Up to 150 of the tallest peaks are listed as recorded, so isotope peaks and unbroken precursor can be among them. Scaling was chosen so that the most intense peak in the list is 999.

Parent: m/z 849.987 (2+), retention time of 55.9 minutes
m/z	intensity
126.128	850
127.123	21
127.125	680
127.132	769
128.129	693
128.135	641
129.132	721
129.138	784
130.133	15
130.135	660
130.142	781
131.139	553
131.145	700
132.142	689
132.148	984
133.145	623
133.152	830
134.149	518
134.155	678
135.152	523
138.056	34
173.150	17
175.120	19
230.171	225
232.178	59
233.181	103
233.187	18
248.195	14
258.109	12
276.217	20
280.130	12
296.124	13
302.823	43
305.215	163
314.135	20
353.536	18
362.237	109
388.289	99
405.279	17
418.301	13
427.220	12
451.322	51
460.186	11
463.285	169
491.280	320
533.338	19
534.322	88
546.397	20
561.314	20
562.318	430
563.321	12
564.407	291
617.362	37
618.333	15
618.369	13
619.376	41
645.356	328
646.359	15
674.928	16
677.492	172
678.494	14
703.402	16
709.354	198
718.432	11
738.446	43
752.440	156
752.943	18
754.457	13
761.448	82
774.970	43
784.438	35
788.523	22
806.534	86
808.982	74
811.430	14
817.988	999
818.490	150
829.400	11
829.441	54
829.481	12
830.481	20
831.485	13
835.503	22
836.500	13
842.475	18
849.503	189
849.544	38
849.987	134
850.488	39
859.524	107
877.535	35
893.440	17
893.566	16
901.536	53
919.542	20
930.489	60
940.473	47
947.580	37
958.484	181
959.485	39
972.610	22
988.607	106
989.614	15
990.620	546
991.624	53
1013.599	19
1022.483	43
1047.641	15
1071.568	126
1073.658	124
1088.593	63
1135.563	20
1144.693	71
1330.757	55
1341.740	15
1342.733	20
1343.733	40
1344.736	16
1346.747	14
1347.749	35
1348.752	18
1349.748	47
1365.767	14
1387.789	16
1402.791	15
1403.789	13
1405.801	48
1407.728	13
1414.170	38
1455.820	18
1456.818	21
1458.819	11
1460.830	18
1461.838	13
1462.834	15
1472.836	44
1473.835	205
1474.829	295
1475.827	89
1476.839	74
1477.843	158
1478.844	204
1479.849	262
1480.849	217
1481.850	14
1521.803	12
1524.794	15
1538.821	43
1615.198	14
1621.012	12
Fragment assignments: 564.407: y2 +K(tmtpro)L, 677.492: y3 +L, 806.534: y4 +E, 893.566: y5 +S, 990.620: y6 +P, 362.237: b1 +(tmtpro)-G, 491.280: b2 +E, 562.318: b3 +A, 709.354: b4 +M(ox), 893.440: b6 +PS, 1022.483: b7 +E, 1135.563: b8 +L, 784.438: b9++ +K(tmtpro), 546.397: y2-H2O, 788.523: y4-H2O, 972.610: y6-H2O, 1073.658: y7-CH4SO, 1144.693: y8-CH4SO, 645.356: b4-CH4SO, 829.441: b6-CH4SO, 958.484: b7-CH4SO, 1071.568: b8-CH4SO, 463.285: a2, 534.322: a3, 817.988: parent-CH4SO++, 849.987: parent++, 296.124: internal-PSE-H2O, 314.135: internal-PSE, 427.220: internal-PSEL, 859.524: internal-PSELK(tmtpro), 305.215: intact tag, 126.128: reporter, 127.123: reporter, 127.125: reporter, 127.132: reporter, 128.129: reporter, 128.135: reporter, 129.132: reporter, 129.138: reporter, 130.133: reporter, 130.135: reporter, 130.142: reporter, 131.139: reporter, 131.145: reporter, 132.142: reporter, 132.148: reporter, 133.145: reporter, 133.152: reporter, 134.149: reporter, 134.155: reporter, 135.152: reporter, 563.321: b3 iso1, 646.359: b4-CH4SO iso1, 678.494: y3 iso1, 818.490: parent-CH4SO++ iso1, 850.488: parent++ iso1, 959.485: b7-CH4SO iso1, 991.624: y6 iso1
Candidate: (tmtpro)-GEAM(ox)PSELK(tmtpro)L - confident
Modified residues: a TMTpro tag on the N-terminus, oxidation on M4 and a TMTpro tag on K9 | Share of listed intensity explained: 80% | Bonds covered: 9 of 9 | From protein: Glyoxylate reductase/hydroxypyruvate reductase (Grhpr, Q91Z53) | Location: 319-328 | Species: Mus musculus | Observed mass: 1697.959 Da | Order not shown by the fragments: none

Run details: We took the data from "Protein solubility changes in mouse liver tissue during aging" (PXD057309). The sample comes from Mus musculus. The proteins had been digested by trypsin. Note that the data were acquired on Orbitrap Exploris 480 with HCD fragmentation.